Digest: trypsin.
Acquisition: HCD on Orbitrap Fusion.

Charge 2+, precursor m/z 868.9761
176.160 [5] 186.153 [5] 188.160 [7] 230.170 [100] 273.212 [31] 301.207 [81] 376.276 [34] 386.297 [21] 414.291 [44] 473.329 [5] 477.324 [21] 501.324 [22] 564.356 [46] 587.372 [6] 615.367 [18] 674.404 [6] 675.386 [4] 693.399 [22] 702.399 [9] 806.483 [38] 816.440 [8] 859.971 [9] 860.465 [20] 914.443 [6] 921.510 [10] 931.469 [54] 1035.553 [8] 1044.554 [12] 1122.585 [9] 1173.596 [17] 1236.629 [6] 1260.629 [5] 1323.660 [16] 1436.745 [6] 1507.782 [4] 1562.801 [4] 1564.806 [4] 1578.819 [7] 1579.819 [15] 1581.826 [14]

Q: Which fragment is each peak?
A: 376.276 y1 +K[+229.1629]; 477.324 y2 +T; 564.356 y3 +S; 693.399 y4 +E; 806.483 y5 +L; 921.510 y6 +D; 1035.553 y7 +N; 1122.585 y8 +S; 1236.629 y9 +N; 1323.660 y10 +S; 1436.745 y11 +I; 301.207 b1 +[+229.1629]-A; 414.291 b2 +I; 501.324 b3 +S; 615.367 b4 +N; 702.399 b5 +S; 816.440 b6 +N; 931.469 b7 +D; 1044.554 b8 +L; 1173.596 b9 +E; 1260.629 b10 +S; 675.386 y4-H2O; 914.443 b7-NH3; 273.212 a1; 386.297 a2; 473.329 a3; 587.372 a4; 674.404 a5; 859.971 precursor-H2O(2+); 860.465 precursor-NH3(2+); 230.170 whole tag

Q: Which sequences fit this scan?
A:
* [+229.1629]-AISNSNDLESTK[+229.1629]	0.99

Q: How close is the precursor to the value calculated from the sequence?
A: Calculated m/z 868.9752 implies an error of +1.1 ppm.

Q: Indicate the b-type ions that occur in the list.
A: b1, b2, b3, b4, b5, b6, b7, b8, b9 and b10.

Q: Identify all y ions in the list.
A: y1, y2, y3, y4, y5, y6, y7, y8, y9, y10 and y11.

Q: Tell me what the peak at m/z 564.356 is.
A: m/z: 564.356 | Ion: y3 | Description: the last 3 residues (STK), charge 1+